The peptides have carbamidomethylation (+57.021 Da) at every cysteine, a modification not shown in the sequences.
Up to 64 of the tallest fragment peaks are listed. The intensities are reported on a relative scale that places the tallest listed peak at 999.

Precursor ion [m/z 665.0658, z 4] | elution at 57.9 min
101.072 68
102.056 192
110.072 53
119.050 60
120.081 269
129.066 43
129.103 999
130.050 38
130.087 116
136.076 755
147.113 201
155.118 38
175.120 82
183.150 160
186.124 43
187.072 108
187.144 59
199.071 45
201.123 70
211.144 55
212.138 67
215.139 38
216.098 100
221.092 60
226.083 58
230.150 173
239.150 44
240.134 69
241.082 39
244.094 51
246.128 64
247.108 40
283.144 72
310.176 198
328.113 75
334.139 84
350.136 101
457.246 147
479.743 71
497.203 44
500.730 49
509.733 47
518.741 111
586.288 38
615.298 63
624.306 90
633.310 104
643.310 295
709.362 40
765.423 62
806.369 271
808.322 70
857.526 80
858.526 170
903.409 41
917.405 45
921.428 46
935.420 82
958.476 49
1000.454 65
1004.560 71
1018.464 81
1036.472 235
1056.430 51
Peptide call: (+42.01)-KPIWTRNPDDITNEEYGEFYK
Estimated confidence: highly likely
Modifications: acetylation on the N-terminus | Elemental formula: C121H173N29O39 | Theoretical neutral mass: 2656.2445 Da | Precursor mass error: -3.9 ppm | Matched intensity: 59% | Order taken from the database: K1-R6, N7-D10, I11-E14
Ions assigned: 102.056 is imm E | 120.081 is imm F | 129.103 is y1-H2O | 130.087 is y1-NH3 | 136.076 is imm Y | 147.113 is y1 | 310.176 is y2 | 328.113 is internal PDD | 334.139 is internal GEF | 350.136 is internal EYG | 457.246 is y3 | 497.203 is internal YGEF | 586.288 is y4 | 624.306 is b10-H2O^2 | 633.310 is b10^2 | 643.310 is y5 | 806.369 is y6 | 917.405 is y15^2 | 935.420 is y7 | 1036.472 is b17^2

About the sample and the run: Sample source (organism): Homo sapiens. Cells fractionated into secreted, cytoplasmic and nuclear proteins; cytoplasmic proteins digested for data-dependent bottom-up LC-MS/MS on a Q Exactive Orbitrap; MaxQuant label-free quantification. Note that fragmentation was by HCD.